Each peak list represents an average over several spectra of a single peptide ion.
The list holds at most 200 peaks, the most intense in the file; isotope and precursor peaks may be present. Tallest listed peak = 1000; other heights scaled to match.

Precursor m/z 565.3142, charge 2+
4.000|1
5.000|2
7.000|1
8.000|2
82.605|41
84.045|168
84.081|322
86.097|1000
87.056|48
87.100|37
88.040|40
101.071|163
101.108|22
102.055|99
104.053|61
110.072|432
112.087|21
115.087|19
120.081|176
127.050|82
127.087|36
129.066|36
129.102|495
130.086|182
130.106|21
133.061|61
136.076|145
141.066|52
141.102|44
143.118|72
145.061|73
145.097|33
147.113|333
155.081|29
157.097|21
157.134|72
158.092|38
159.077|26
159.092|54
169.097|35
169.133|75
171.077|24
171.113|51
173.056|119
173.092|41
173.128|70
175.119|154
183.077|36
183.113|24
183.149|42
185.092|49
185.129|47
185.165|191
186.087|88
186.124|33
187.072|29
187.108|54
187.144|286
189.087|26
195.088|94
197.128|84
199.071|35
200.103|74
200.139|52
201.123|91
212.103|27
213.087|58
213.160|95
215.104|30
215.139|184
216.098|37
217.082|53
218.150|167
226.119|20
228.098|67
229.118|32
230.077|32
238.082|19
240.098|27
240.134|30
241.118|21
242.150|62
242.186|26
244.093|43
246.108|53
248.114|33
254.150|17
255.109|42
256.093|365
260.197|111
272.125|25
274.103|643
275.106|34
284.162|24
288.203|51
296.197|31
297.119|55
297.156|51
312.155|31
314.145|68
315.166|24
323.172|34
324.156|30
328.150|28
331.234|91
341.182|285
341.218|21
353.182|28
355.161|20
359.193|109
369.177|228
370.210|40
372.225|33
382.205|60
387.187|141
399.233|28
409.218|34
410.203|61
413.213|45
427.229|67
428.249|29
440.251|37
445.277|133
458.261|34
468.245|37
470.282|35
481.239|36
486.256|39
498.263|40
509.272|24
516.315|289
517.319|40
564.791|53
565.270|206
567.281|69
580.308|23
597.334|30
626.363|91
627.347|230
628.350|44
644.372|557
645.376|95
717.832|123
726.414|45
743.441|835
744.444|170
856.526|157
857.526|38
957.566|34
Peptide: GDTLVQANLAK 99%
Modifications: none
Bonds covered: 9 of 10
Order not shown by the fragments: G1-D2
Fragment matches: 147.113 y1, 218.150 y2, 331.234 y3, 445.277 y4, 516.315 y5, 644.372 y6, 743.441 y7, 372.225 y7++, 856.526 y8, 957.566 y9, 173.056 b2, 274.103 b3, 387.187 b4, 486.256 b5, 129.102 y1-H2O, 130.086 y1-NH3, 200.139 y2-H2O, 201.123 y2-NH3, 428.249 y4-NH3, 627.347 y6-NH3, 726.414 y7-NH3, 470.282 y9-H2O++, 256.093 b3-H2O, 369.177 b4-H2O, 468.245 b5-H2O, 145.061 a2, 246.108 a3, 359.193 a4, 458.261 a5, 157.134 internal LA-CO, 158.092 internal AN-CO, 185.129 internal LA, 185.165 internal LV-CO, 186.087 internal AN, 187.144 internal TL-CO, 189.087 internal DT-CO, 197.128 internal TL-H2O, 199.071 internal DT-H2O, 200.103 internal QA, 213.160 internal LV, 215.139 internal TL, 217.082 internal DT, 314.145 internal QAN, 341.218 internal LVQ, 370.210 internal ANLA, 413.213 internal VQAN, 427.229 internal QANL, 84.045 Imm-Q-NH3, 84.081 Imm-K-NH3, 86.097 Imm-L/I, 87.056 Imm-N, 88.040 Imm-D, 101.071 Imm-Q, 101.108 Imm-K, 87.100 Imm-L/I 13C, 130.106 y1-H2O 13C, 275.106 b3 13C, 517.319 y5 13C, 628.350 y6-NH3 13C, 645.376 y6 13C, 744.444 y7 13C, 857.526 y8 13C

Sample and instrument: Species: Escherichia coli. Fragmentation | HCD.